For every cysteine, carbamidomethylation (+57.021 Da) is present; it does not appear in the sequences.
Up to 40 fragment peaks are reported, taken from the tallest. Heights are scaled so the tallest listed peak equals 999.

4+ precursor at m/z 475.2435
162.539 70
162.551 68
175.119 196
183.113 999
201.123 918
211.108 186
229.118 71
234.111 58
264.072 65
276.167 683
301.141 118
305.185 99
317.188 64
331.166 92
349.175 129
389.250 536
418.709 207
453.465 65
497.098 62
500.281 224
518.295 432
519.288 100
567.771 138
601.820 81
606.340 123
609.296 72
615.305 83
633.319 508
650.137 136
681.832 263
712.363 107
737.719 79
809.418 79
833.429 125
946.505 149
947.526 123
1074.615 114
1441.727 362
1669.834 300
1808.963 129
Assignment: EVDLDDHKLSLDELTR (0.99)
PTMs: none; Formula: C80H132N22O31; Error: +1.1 ppm; Explained intensity: 64%; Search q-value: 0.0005; Observed mass: 1896.945 Da; Order taken from the database: E1-V2, D3-L4, K8-L9, S10-L11
Peak annotations:
y1: 175.119
a2: 201.123
b2-H2O: 211.108
b2: 229.118
y2: 276.167
y3: 389.250
y4-H2O: 500.281
y4: 518.295
b10-H2O 2+: 567.771
y10 2+: 606.340
y5-H2O: 615.305
y5: 633.319
b12-H2O 2+: 681.832
y12-H2O 2+: 712.363
y7: 833.429
y9: 1074.615
y12: 1441.727
y14: 1669.834

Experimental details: organism=Carassius carassius. Sample conditions: material: brain; extract: phosphopeptides (TiO2 enrichment). The protease here was trypsin. Mass spectrometer: Q Exactive.